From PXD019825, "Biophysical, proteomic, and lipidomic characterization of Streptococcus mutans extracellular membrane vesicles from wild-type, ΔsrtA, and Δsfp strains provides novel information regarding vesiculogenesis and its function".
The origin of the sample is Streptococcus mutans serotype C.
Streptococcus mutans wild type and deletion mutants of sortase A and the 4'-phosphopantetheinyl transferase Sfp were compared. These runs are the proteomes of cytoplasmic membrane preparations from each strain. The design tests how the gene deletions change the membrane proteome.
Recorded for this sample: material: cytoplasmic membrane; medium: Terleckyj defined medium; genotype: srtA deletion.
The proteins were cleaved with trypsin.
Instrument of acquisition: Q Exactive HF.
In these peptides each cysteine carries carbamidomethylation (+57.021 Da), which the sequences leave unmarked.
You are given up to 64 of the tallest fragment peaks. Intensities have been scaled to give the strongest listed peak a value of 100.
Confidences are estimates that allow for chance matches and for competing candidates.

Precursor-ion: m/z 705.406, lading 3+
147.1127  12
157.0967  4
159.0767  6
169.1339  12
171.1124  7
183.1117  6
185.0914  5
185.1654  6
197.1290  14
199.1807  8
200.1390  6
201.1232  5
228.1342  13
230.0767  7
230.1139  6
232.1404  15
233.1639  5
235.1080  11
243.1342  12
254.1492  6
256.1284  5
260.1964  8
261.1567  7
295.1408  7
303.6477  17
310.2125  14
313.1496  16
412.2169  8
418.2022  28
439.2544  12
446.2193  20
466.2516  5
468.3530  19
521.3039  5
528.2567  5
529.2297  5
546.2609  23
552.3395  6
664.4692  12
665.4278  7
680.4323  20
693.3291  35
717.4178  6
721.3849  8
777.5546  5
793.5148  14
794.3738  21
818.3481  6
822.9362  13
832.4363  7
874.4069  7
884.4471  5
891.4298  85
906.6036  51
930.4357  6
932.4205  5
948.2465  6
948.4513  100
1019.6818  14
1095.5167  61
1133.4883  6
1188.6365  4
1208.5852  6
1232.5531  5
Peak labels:
- b3-H2O++, 169.1339
- PV internal, 197.1290
- a2, 199.1807
- y2, 232.1404
- IF-CO internal, 233.1639
- LE internal, 243.1342
- GPT internal, 256.1284
- IF internal, 261.1567
- LPV internal, 310.2125
- y4, 418.2022
- PVLE internal, 439.2544
- y8++, 446.2193
- b4, 468.3530
- y5-H2O, 528.2567
- y5-NH3, 529.2297
- y5, 546.2609
- PVLEI internal, 552.3395
- b6, 664.4692
- y6, 693.3291
- b7, 777.5546
- y7, 794.3738
- y8-NH3, 874.4069
- y8, 891.4298
- b8, 906.6036
- y9-H2O, 930.4357
- y9, 948.4513
- b9, 1019.6818
- y10, 1095.5167
Peptide candidates:
#1 LLKLPVLEIFGPTFQGEGR | 99%
Explained intensity: 68%; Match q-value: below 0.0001; From protein: 7-carboxy-7-deazaguanine synthase (queE, A0AAX1K464); Position in protein: 6-24; Organism: Streptococcus mutans; Order not shown by the fragments: L1-L4, P5-V6, G16-E17, G18-R19